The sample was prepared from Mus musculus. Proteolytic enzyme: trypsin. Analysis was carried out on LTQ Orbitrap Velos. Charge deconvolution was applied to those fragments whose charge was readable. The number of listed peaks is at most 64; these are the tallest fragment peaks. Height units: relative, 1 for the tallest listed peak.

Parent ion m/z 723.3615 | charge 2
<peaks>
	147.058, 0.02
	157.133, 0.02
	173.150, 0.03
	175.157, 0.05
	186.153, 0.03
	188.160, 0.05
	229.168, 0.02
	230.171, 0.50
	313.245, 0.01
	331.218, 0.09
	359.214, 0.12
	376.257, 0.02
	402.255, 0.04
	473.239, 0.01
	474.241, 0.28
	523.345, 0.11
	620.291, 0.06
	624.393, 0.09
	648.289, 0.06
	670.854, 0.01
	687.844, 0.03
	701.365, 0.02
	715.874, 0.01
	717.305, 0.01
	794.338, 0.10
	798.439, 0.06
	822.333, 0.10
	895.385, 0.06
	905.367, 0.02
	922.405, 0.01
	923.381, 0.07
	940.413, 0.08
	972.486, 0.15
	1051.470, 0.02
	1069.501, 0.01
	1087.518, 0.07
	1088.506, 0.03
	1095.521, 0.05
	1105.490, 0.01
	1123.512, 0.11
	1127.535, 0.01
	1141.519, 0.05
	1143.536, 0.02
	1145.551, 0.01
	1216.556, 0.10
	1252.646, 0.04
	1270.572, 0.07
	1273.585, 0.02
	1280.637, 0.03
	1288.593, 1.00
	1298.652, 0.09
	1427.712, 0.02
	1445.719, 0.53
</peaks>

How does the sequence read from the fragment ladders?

The precursor is at m/z 723.3615, its charge is 2+, and its neutral mass is 1444.708 Da.

y ladder, read from the C-terminal end, beginning with water plus a proton (19.018):
y2 523.345: +504.327 = perhaps F + K(+229.16) (order unknown)
y3 624.393: +101.048 = T
y4 798.439: +174.046 = C(+71.04)
y5 972.486: +174.047 = C(+71.04)
y6 1087.518: +115.032 = D
The last y ion falls 358.20 short of MH+, which corresponds to E with the terminal +229.16

b ions read from the N-terminal end; the starting point is a proton (1.007):
b1 359.214: +358.207 = E with the terminal +229.16
b2 474.241: +115.027 = D
b3 648.289: +174.048 = C(+71.04)
b4 822.333: +174.044 = C(+71.04)
b5 923.381: +101.048 = T
b6 1280.637: +357.256 = K(+229.16)
From the last b ion to the whole peptide (MH+, less water): 147.07 = F

The peptide that matches is [+229.1629]-EDC[+71.0371]C[+71.0371]TK[+229.1629]F, with a calculated mass of 1444.710 Da.

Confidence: 0.99
Labelled peaks:
523.345 y2+ +K[+229.1629]F
624.393 y3+ +T
798.439 y4+ +C[+71.0371]
972.486 y5+ +C[+71.0371]
1087.518 y6+ +D
359.214 b1+ +[+229.1629]-E
474.241 b2+ +D
648.289 b3+ +C[+71.0371]
822.333 b4+ +C[+71.0371]
923.381 b5+ +T
1280.637 b6+ +K[+229.1629]
1069.501 y6-H2O+
905.367 b5-H2O+
331.218 a1+
620.291 a3+
794.338 a4+
895.385 a5+
1252.646 a6+
1445.719 precursor+
230.171 whole tag